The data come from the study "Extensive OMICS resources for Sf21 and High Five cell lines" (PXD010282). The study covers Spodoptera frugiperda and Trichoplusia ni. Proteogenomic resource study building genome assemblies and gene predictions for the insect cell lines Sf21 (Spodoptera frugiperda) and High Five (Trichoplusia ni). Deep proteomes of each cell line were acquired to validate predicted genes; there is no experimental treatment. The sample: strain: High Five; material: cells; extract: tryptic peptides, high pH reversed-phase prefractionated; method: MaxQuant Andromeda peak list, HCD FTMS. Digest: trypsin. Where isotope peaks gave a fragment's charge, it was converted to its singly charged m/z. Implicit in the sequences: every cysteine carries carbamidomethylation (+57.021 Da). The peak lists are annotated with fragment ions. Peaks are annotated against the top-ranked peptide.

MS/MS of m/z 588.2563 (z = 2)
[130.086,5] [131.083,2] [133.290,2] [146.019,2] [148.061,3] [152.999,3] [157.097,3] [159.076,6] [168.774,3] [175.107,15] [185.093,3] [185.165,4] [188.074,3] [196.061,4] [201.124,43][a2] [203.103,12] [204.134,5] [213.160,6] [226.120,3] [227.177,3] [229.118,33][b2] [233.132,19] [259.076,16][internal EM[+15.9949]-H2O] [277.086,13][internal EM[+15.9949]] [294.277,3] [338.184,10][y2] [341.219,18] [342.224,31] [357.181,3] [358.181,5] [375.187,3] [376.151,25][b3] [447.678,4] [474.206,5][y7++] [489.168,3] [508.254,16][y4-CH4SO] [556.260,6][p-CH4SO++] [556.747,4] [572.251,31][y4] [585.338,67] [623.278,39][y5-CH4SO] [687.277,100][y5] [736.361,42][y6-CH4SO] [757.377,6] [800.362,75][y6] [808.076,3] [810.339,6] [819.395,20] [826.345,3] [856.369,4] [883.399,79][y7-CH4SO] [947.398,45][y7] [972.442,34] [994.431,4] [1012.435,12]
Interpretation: VEM[+15.9949]IDSM[+15.9949]YR
Posterior probability: 99%
Elemental formula: C48H78N12O18S2 | Calculated monoisotopic mass: 1174.4998 Da | Mass error: -1.5 ppm | Matched intensity: 63% | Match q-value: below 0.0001 | Order not fixed by the main ion series: V1-E2, S6-M7, Y8-R9